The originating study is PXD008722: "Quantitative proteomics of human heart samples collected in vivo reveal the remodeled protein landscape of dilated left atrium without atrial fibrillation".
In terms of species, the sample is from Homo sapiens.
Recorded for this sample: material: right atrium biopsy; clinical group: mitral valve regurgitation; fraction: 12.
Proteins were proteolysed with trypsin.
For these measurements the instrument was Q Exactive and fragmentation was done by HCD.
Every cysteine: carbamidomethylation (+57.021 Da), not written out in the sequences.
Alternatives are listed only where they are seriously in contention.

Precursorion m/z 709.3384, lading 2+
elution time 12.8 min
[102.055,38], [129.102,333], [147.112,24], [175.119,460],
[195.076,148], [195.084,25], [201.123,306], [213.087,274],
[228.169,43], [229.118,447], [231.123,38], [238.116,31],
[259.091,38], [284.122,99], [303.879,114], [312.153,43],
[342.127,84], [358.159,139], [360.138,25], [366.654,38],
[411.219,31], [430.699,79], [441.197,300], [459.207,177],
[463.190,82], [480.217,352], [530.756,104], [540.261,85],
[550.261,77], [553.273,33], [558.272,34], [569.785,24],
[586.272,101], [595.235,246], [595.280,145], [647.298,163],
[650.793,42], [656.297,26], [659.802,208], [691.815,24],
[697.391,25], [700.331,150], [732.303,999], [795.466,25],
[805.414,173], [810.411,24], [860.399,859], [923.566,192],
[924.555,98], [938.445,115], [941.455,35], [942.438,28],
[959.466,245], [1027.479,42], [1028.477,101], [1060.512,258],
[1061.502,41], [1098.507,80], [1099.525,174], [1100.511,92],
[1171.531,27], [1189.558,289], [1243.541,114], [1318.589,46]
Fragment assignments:
| m/z | ion |
|---|---|
| 175.119 | y1 |
| 480.217 | y3 |
| 732.303 | y5 |
| 366.654 | y5^2 |
| 860.399 | y6 |
| 430.699 | y6^2 |
| 959.466 | y7 |
| 1060.512 | y8 |
| 530.756 | y8^2 |
| 1189.558 | y9 |
| 595.280 | y9^2 |
| 1318.589 | y10 |
| 659.802 | y10^2 |
| 229.118 | b2 |
| 358.159 | b3 |
| 459.207 | b4 |
| 558.272 | b5 |
| 938.445 | b8 |
| 1243.541 | b10 |
| 463.190 | y3-NH3 |
| 941.455 | y7-H2O |
| 942.438 | y7-NH3 |
| 1171.531 | y9-H2O |
| 586.272 | y9-H2O^2 |
| 650.793 | y10-H2O^2 |
| 441.197 | b4-H2O |
| 540.261 | b5-H2O |
| 805.414 | b7-H2O |
| 201.123 | a2 |
| 700.331 | precursor-H2O^2 |
| 228.169 | internal VK |
| 259.091 | internal EE |
| 342.127 | internal EET-H2O |
| 360.138 | internal EET |
| 102.055 | immonium E |
Matches:
- VEETVKHDW(+3.99)DR - 90%
Chemical formula: C60H92N18O22
Monoisotopic mass: 1416.6634 Da
Precursor error: -0.8 ppm
Intensity explained: 72%
Bonds covered: 8 of 10
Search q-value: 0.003
Protein match: Thioredoxin reductase 1, cytoplasmic (TXNRD1, Q16881)
Position in protein: 240-250
Protein's organism: Homo sapiens
Neutral mass: 1416.662 Da